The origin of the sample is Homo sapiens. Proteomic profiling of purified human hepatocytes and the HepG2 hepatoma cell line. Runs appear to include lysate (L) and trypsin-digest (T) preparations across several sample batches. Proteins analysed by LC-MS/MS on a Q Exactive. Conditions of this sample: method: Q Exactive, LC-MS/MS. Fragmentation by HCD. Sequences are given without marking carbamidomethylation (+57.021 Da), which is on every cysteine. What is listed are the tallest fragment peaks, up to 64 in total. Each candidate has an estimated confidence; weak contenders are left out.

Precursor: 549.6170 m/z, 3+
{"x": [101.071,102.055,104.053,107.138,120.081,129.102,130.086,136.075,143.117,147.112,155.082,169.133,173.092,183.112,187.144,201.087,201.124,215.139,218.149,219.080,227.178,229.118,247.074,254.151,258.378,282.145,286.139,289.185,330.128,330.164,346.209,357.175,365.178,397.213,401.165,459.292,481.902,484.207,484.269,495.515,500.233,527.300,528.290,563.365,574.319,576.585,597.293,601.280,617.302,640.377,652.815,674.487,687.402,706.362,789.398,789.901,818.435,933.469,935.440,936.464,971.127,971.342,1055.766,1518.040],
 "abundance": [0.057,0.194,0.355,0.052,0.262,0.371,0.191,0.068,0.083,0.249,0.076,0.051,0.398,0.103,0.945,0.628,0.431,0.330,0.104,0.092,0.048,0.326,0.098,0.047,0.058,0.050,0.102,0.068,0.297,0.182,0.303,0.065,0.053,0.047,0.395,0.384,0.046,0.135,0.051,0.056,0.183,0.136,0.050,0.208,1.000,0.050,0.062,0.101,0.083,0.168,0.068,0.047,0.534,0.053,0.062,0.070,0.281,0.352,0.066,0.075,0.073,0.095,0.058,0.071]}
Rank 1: AEEAVTLDMLDLGAAK
Confidence: 99%
Also possible: -
Mods: none | Precursor error: +3.6 ppm | Share of listed intensity explained: 76% | Backbone bonds with an ion: 14 of 15 | Source protein: ATP synthase F(1) complex subunit delta, mitochondrial (ATP5F1D, P30049) | Taxon: Homo sapiens | Neutral mass: 1645.829 Da | Order not shown by the fragments: A1-E2
Identified fragments: 574.319 is y6, 187.144 is internal-TL-CO, 201.087 is b2, 687.402 is y7, 201.124 is y2-NH3, 173.092 is a2, 401.165 is b4, 459.292 is y5, 129.102 is y1-H2O, 104.053 is imm(M), 933.469 is y9, 215.139 is internal-TL, 229.118 is internal-LD, 346.209 is y4, 330.128 is b3, 818.435 is y8, 147.112 is y1, 102.055 is imm(E), 130.086 is y1-NH3, 500.233 is b5, 330.164 is internal-TLD, 218.149 is y2, 286.139 is internal-DLG, 601.280 is b6, 247.074 is internal-DM, 219.080 is internal-DM-CO, 289.185 is y3, 357.175 is internal-DLGA